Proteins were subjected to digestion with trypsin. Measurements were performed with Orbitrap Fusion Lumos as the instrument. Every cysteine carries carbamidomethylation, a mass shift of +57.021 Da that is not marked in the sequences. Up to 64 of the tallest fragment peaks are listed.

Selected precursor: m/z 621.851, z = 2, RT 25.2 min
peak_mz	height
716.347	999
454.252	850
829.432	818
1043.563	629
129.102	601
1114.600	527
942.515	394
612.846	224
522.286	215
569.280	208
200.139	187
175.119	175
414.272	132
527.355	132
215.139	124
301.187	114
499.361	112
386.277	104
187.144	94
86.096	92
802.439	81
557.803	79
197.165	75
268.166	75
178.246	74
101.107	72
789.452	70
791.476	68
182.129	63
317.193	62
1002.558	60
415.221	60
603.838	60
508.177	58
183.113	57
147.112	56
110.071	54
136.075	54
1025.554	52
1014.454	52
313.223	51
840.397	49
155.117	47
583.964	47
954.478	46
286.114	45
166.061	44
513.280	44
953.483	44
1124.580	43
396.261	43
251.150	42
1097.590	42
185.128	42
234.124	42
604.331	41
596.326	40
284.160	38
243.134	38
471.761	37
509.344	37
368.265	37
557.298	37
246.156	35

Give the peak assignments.
86.10	immonium L/I
101.11	a1
110.07	immonium H
175.12	y1
182.13	b2-18
183.11	b2-17
187.14	internal-TL-28
200.14	b2
215.14	internal-TL
246.16	y2
284.16	b3-17
301.19	b3
317.19	y3
386.28	a4
396.26	b4-18
414.27	b4
415.22	y7^2+
454.25	y4
471.76	y8^2+
499.36	a5
509.34	b5-18
513.28	y9-18^2+
522.29	y9^2+
527.36	b5
557.80	y10^2+
569.28	y5
612.85	prec-18^2+
716.35	y6
789.45	b7
829.43	y7
942.52	y8
1025.55	y9-18
1043.56	y9
1114.60	y10

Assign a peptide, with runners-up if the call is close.
KATLIFDHAAR, 0.99

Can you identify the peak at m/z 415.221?
Ion y7^2+ is the peak at m/z 415.221: the last 7 residues (IFDHAAR), charge 2+.

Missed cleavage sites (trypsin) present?
The count is 1, after K1.

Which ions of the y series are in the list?
y1, y2, y3, y4, y5, y6, y7, y8, y9 and y10.

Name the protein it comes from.
DUF5689 domain-containing protein (CTM53_00355, A0AAJ3VDA0), residues 358 to 368 (not unique: other genes encoding it, 13).